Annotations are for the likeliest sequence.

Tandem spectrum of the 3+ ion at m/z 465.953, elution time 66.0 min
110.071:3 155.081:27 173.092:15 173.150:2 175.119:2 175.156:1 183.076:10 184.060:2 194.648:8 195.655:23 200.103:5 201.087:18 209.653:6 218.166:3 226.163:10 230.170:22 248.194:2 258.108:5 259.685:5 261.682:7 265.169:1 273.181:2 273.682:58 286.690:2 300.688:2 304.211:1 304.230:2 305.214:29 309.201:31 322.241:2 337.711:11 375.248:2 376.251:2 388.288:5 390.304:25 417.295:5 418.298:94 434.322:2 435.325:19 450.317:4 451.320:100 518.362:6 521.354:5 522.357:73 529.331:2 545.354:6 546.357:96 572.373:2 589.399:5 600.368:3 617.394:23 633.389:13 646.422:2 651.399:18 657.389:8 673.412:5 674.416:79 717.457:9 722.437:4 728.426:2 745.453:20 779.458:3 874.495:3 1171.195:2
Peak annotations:
451.320 → y1 +K[TMTpro]
226.163 → y1++
522.357 → y2 +A
261.682 → y2++
651.399 → y3 +E
722.437 → y4 +A
779.458 → y5 +G
418.298 → b1 +[TMTpro]-I
546.357 → b2 +Q
617.394 → b3 +A
674.416 → b4 +G
745.453 → b5 +A
874.495 → b6 +E
633.389 → y3-H2O
529.331 → b2-NH3
600.368 → b3-NH3
657.389 → b4-NH3
728.426 → b5-NH3
390.304 → a1
518.362 → a2
589.399 → a3
646.422 → a4
717.457 → a5
173.092 → internal-AE-CO
183.076 → internal-AE-H2O
200.103 → internal-QA
201.087 → internal-AE
258.108 → internal-GAE
305.214 → tag ion
Peptide call: [TMTpro]-IQAGAEAK[TMTpro]
Posterior probability: 99%
Close rivals: none close
Modifications: a TMTpro tag on the N-terminus and a TMTpro tag on K8
Molecular formula: C49[13C]14H108N12[15N]4O18
Monoisotopic mass: 1394.8379 Da
Protein: Melanoma-associated antigen D2 (MAGED2, Q9UNF1)
Position in protein: 531-538
Species: Homo sapiens
Neutral mass: 1394.837 Da
Order taken from the database: none

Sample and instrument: Biological source: Homo sapiens. Proteins were digested with trypsin. Precursors were fragmented using HCD; instrument: Orbitrap Exploris 480.